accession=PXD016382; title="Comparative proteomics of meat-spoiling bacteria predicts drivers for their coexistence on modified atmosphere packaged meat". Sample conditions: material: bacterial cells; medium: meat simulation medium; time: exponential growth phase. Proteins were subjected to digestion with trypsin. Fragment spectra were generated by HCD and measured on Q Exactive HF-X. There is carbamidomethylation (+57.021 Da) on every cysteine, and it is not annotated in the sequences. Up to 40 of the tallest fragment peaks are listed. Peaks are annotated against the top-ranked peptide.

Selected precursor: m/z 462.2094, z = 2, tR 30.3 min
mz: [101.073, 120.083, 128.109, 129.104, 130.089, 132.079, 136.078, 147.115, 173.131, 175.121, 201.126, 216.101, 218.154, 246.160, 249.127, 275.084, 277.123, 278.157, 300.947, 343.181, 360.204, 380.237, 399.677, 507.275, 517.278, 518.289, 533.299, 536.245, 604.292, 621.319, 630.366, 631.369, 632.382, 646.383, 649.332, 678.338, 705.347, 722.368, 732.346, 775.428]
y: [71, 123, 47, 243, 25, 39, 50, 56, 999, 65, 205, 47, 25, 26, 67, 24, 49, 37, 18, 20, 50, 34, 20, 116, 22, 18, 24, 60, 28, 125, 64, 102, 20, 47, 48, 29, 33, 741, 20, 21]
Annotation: 129.104: y1-H2O, 536.245: y4, 147.115: y1, 649.332: y5, 278.157: y2, 130.089: y1-NH3, 275.084: b2
Match: NCIEEMK (0.90)
Modified residues: only the fixed ones; Molecular formula: C36H62N10O14S2; Precursor error: +16.7 ppm; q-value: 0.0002; From protein: Phosphate-specific transport system accessory protein PhoU (phoU, A0AAW9K502); Neutral mass: 922.404 Da; Residues the ladder does not order: N1-C2